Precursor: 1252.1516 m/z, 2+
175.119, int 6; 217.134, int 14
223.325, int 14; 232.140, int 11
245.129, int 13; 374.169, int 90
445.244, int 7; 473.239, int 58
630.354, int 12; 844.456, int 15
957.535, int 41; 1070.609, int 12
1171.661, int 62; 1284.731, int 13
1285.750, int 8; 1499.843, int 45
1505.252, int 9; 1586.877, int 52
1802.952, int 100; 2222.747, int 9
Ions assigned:
175.119: y1
232.140: y2
630.354: y6
844.456: y8
957.535: y9
1070.609: y10
1171.661: y11
1499.843: y15
1586.877: y16
1802.952: y18
473.239: b4
445.244: a4
217.134: internal PF-CO
245.129: internal PF
374.169: internal PFE
ID: EVPFEVSESGSAITLLVDEGVIGR (99%)
Mods: none
Calculated mass: 2502.2853 Da
Precursor error: +1.3 ppm
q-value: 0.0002
Species: Nitrososphaera viennensis
Precursor neutral mass: 2502.289 Da
Residues whose order the peaks leave open: E1-F4, E5-V6, S7-E8, G10-I13, V17-D18, E19-I22

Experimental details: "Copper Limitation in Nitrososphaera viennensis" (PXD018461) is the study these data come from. The sample was sourced from Nitrososphaera viennensis EN76. Sample conditions: strain: EN76; material: cells; treatment: copper limitation (TETA chelator); time: 13 days; extract: TRIzol protein extract. Enzymatic digestion was performed using trypsin. Instrument used: Q Exactive Plus. Fragment peaks have been charge-reduced to 1+ wherever their charge could be determined.